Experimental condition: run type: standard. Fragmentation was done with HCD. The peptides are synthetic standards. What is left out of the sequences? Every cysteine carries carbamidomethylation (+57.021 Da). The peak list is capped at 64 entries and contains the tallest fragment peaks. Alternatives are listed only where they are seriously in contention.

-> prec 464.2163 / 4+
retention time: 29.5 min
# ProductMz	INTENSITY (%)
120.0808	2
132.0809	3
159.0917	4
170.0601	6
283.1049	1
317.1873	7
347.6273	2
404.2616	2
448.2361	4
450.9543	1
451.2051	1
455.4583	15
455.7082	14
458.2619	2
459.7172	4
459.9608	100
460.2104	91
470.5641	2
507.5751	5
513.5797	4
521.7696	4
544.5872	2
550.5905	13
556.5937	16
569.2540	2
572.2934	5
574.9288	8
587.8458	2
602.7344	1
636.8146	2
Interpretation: WEEHETFFDTQKTR
Match probability: 99%
Not ruled out: none
PTMs: none; Monoisotopic mass: 1852.8380 Da; Mass error: -1.0 ppm; Order not fixed by the main ion series: F8-D9, T10-Q11, K12-R14
Fragment annotation: Imm-F (120.0808); Imm-W (159.0917); y5(2+) (317.1873); y3 (404.2616); y7(2+) (448.2361); prec-18(4+) (459.7172); prec-17(4+) (459.9608); prec-17(4+)+i (460.2104); y11(3+) (470.5641); y12(3+) (513.5797); y8(2+) (521.7696); y13(3+) (556.5937); y9(2+) (572.2934); y10(2+) (636.8146)